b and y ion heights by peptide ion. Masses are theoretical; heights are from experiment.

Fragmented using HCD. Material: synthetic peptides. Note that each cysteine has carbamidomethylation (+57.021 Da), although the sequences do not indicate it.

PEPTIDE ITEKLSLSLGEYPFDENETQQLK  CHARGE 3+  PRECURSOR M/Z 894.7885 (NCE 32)
-----
147.113, Intensität 14 [y1]
215.139, Intensität 8 [b2]
260.197, Intensität 11 [y2]
344.182, Intensität 2 [b3]
388.255, Intensität 12 [y3]
436.758, Intensität 2 [b8^2]
472.277, Intensität 6 [b4]
493.300, Intensität 1 [b9^2]
516.314, Intensität 10 [y4]
521.811, Intensität 5 [b10^2]
585.361, Intensität 14 [b5]
617.362, Intensität 25 [y5]
626.296, Intensität 1 [y10^2]
672.393, Intensität 10 [b6]
674.823, Intensität 85 [y11^2]
746.404, Intensität 12 [y6]
756.354, Intensität 20 [y12^2]
785.477, Intensität 13 [b7]
860.447, Intensität 25 [y7]
872.509, Intensität 17 [b8]
985.593, Intensität 11 [b9]
989.490, Intensität 21 [y8]
1042.614, Intensität 14 [b10]
1104.517, Intensität 45 [y9]
1171.657, Intensität 37 [b11]
1251.585, Intensität 30 [y10]
1334.720, Intensität 16 [b12]
1348.638, Intensität 100 [y11]
1511.701, Intensität 5 [y12]
-----

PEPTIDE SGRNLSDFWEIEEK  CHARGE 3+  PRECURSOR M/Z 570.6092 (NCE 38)
-----
147.113, Intensität 15 [y1]
276.155, Intensität 22 [y2]
301.162, Intensität 6 [b3]
308.164, Intensität 2 [b6^2]
365.678, Intensität 3 [b7^2]
405.198, Intensität 13 [y3]
415.205, Intensität 11 [b4]
417.206, Intensität 2 [y6^2]
439.212, Intensität 1 [b8^2]
518.282, Intensität 22 [y4]
528.289, Intensität 9 [b5]
615.321, Intensität 7 [b6]
647.325, Intensität 26 [y5]
705.333, Intensität 7 [y11^2]
730.348, Intensität 100 [b7]
833.404, Intensität 18 [y6]
877.416, Intensität 20 [b8]
980.472, Intensität 3 [y7]
1063.496, Intensität 3 [b9]
1095.499, Intensität 2 [y8]
1192.538, Intensität 2 [b10]
-----

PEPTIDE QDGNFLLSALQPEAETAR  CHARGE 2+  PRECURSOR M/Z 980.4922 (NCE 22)
-----
175.119, Intensität 3 [y1]
244.093, Intensität 1 [b2]
246.156, Intensität 2 [y2]
347.204, Intensität 6 [y3]
415.157, Intensität 4 [b4]
476.246, Intensität 5 [y4]
547.283, Intensität 5 [y5]
562.226, Intensität 7 [b5]
675.310, Intensität 10 [b6]
676.326, Intensität 4 [y6]
773.379, Intensität 100 [y7]
788.394, Intensität 11 [b7]
858.949, Intensität 2 [y16^2]
875.426, Intensität 5 [b8]
901.437, Intensität 35 [y8]
946.463, Intensität 7 [b9]
1014.521, Intensität 23 [y9]
1059.547, Intensität 10 [b10]
1085.559, Intensität 17 [y10]
1172.591, Intensität 38 [y11]
1187.605, Intensität 23 [b11]
1285.675, Intensität 20 [y12]
1398.759, Intensität 8 [y13]
1545.827, Intensität 2 [y14]
-----

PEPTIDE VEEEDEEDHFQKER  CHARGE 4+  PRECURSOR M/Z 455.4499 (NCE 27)
-----
175.119, Intensität 9 [y1]
216.632, Intensität 1 [y3^2]
229.118, Intensität 39 [b2]
282.152, Intensität 4 [y6^3]
304.162, Intensität 8 [y2]
320.495, Intensität 2 [y7^3]
354.195, Intensität 7 [y5^2]
358.161, Intensität 7 [b3]
363.509, Intensität 2 [y8^3]
406.523, Intensität 3 [y9^3]
422.725, Intensität 43 [y6^2]
432.257, Intensität 10 [y3]
444.865, Intensität 14 [y10^3]
480.238, Intensität 47 [y7^2]
487.203, Intensität 5 [b4]
487.880, Intensität 5 [y11^3]
530.894, Intensität 5 [y12^3]
544.760, Intensität 75 [y8^2]
560.315, Intensität 10 [y4]
573.908, Intensität 4 [y13^3]
602.230, Intensität 8 [b5]
609.281, Intensität 52 [y9^2]
666.794, Intensität 100 [y10^2]
707.383, Intensität 12 [y5]
731.316, Intensität 48 [y11^2]
795.837, Intensität 6 [y12^2]
844.442, Intensität 3 [y6]
959.469, Intensität 1 [y7]
-----

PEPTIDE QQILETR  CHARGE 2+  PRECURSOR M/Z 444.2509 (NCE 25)
-----
175.119, Intensität 6 [y1]
257.124, Intensität 14 [b2]
259.650, Intensität 3 [y4^2]
276.167, Intensität 60 [y2]
316.192, Intensität 12 [y5^2]
370.208, Intensität 3 [b3]
405.209, Intensität 76 [y3]
518.293, Intensität 100 [y4]
631.377, Intensität 77 [y5]
759.436, Intensität 5 [y6]
-----

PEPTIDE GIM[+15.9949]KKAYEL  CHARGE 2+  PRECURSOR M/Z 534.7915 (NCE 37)
-----
132.102, Intensität 100 [y1]
171.113, Intensität 100 [b2]
318.148, Intensität 25 [b3]
446.243, Intensität 21 [b4]
449.739, Intensität 20 [y7^2]
574.338, Intensität 43 [b5]
623.340, Intensität 39 [y5]
645.375, Intensität 16 [b6]
751.435, Intensität 49 [y6]
808.439, Intensität 16 [b7]
898.470, Intensität 27 [y7]
-----

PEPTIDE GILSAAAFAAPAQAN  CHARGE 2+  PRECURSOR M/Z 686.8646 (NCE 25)
-----
133.061, Intensität 23 [y1]
171.113, Intensität 5 [b2]
204.098, Intensität 27 [y2]
284.197, Intensität 7 [b3]
332.156, Intensität 9 [y3]
371.229, Intensität 5 [b4]
403.194, Intensität 1 [y4]
442.266, Intensität 3 [b5]
500.246, Intensität 100 [y5]
513.303, Intensität 12 [b6]
571.283, Intensität 38 [y6]
584.340, Intensität 20 [b7]
642.321, Intensität 14 [y7]
731.409, Intensität 12 [b8]
789.389, Intensität 17 [y8]
802.446, Intensität 17 [b9]
860.426, Intensität 7 [y9]
873.483, Intensität 22 [b10]
931.463, Intensität 3 [y10]
1002.500, Intensität 1 [y11]
1041.573, Intensität 2 [b12]
1089.532, Intensität 2 [y12]
1169.631, Intensität 5 [b13]
1240.668, Intensität 4 [b14]
-----

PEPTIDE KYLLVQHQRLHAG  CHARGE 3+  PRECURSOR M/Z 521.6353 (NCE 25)
-----
147.076, Intensität 5 [y2]
284.135, Intensität 2 [y3]
292.166, Intensität 5 [b2]
405.250, Intensität 3 [b3]
409.723, Intensität 3 [y7^2]
441.763, Intensität 3 [b7^2]
473.752, Intensität 2 [y8^2]
518.334, Intensität 5 [b4]
523.286, Intensität 9 [y9^2]
579.828, Intensität 18 [y10^2]
636.370, Intensität 53 [y11^2]
640.385, Intensität 4 [b10^2]
681.379, Intensität 4 [y6]
708.915, Intensität 10 [b11^2]
717.902, Intensität 100 [y12^2]
818.438, Intensität 4 [y7]
-----

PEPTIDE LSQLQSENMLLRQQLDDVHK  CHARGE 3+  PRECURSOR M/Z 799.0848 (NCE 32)
-----
147.113, Intensität 15 [y1]
201.123, Intensität 16 [b2]
284.172, Intensität 41 [y2]
329.182, Intensität 41 [b3]
383.240, Intensität 28 [y3]
442.266, Intensität 13 [b4]
498.267, Intensität 23 [y4]
569.802, Intensität 10 [y9^2]
613.294, Intensität 8 [y5]
626.344, Intensität 5 [y10^2]
682.886, Intensität 14 [y11^2]
726.378, Intensität 34 [y6]
748.406, Intensität 9 [y12^2]
805.428, Intensität 21 [y13^2]
869.949, Intensität 19 [y14^2]
913.465, Intensität 100 [y15^2]
977.494, Intensität 69 [y16^2]
982.495, Intensität 7 [y8]
1034.036, Intensität 75 [y17^2]
1098.066, Intensität 16 [y18^2]
1141.582, Intensität 18 [y19^2]
-----

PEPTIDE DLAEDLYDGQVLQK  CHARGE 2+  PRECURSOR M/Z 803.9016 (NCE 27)
-----
147.113, Intensität 19 [y1]
229.118, Intensität 93 [b2]
275.171, Intensität 24 [y2]
300.155, Intensität 57 [b3]
388.255, Intensität 41 [y3]
429.198, Intensität 29 [b4]
475.751, Intensität 2 [y8^2]
487.324, Intensität 22 [y4]
532.293, Intensität 1 [y9^2]
544.225, Intensität 36 [b5]
615.382, Intensität 4 [y5]
654.328, Intensität 2 [y11^2]
657.309, Intensität 27 [b6]
672.404, Intensität 41 [y6]
689.846, Intensität 4 [y12^2]
787.431, Intensität 69 [y7]
820.372, Intensität 8 [b7]
935.399, Intensität 3 [b8]
950.494, Intensität 100 [y8]
992.421, Intensität 2 [b9]
1063.578, Intensität 28 [y9]
1120.479, Intensität 3 [b10]
1178.605, Intensität 45 [y10]
1219.548, Intensität 5 [b11]
1307.648, Intensität 25 [y11]
1332.632, Intensität 1 [b12]
1378.685, Intensität 15 [y12]
-----

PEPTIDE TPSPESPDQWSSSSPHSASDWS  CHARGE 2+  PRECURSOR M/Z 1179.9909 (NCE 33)
-----
199.108, Intensität 100 [b2]
286.140, Intensität 42 [b3]
292.129, Intensität 21 [y2]
512.235, Intensität 31 [b5]
565.225, Intensität 10 [y5]
599.267, Intensität 31 [b6]
652.257, Intensität 11 [y6]
789.316, Intensität 42 [y7]
811.347, Intensität 12 [b8]
854.366, Intensität 20 [b16^2]
886.369, Intensität 95 [y8]
924.377, Intensität 10 [y17^2]
939.405, Intensität 8 [b9]
973.401, Intensität 22 [y9]
1034.430, Intensität 30 [b20^2]
1037.425, Intensität 44 [y19^2]
1060.433, Intensität 23 [y10]
1125.485, Intensität 13 [b10]
1129.467, Intensität 24 [y21^2]
1147.465, Intensität 29 [y11]
1234.497, Intensität 44 [y12]
1420.576, Intensität 26 [y13]
1548.635, Intensität 11 [y14]
1760.715, Intensität 21 [y16]
1847.747, Intensität 9 [y17]
-----